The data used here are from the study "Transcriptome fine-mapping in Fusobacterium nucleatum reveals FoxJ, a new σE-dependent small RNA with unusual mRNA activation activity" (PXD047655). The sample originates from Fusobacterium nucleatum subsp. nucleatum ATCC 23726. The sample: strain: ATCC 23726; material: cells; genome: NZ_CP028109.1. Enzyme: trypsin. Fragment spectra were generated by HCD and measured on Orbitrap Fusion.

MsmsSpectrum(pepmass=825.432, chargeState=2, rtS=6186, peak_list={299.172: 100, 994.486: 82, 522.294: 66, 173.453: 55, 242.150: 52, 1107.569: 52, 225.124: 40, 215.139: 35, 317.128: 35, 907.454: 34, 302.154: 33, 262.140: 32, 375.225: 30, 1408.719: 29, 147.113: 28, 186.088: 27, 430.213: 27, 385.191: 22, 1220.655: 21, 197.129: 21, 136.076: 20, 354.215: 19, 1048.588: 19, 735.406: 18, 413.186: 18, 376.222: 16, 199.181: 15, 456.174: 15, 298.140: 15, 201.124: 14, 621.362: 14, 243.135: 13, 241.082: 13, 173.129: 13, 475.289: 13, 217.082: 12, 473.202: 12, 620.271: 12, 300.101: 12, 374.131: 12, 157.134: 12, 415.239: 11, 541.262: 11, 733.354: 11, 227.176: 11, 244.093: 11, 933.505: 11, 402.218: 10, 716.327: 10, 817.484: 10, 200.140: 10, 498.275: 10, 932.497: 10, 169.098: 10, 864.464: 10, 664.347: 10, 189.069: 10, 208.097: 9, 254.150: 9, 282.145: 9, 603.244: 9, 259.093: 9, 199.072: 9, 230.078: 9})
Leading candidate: IQGMLLSGDNVFLDK
Estimated confidence: 0.50
Alternative assignments: IQGMILSGDNVFLDK [0.50]
Mass alone cannot separate the I and L versions.
Neutral mass: 1648.849 Da
Fragment ions, taking the likeliest candidate: 147.113 is y1, 173.129 is LS-CO internal, 186.088 is QG internal, 189.069 is GM internal, 199.181 is LL-CO internal, 201.124 is LS internal, 225.124 is b2-NH3, 227.176 is LL internal, 230.078 is DN internal, 242.150 is b2, 262.140 is y2, 282.145 is b3-NH3, 299.172 is b3, 302.154 is GML internal, 317.128 is QGM internal, 374.131 is SGDN internal, 375.225 is y3, 402.218 is a4, 413.186 is b4-NH3, 415.239 is GMLL internal, 430.213 is b4, 522.294 is y4, 621.362 is y5, 735.406 is y6, 907.454 is y8, 994.486 is y9, 1107.569 is y10, 1220.655 is y11, 1408.719 is y13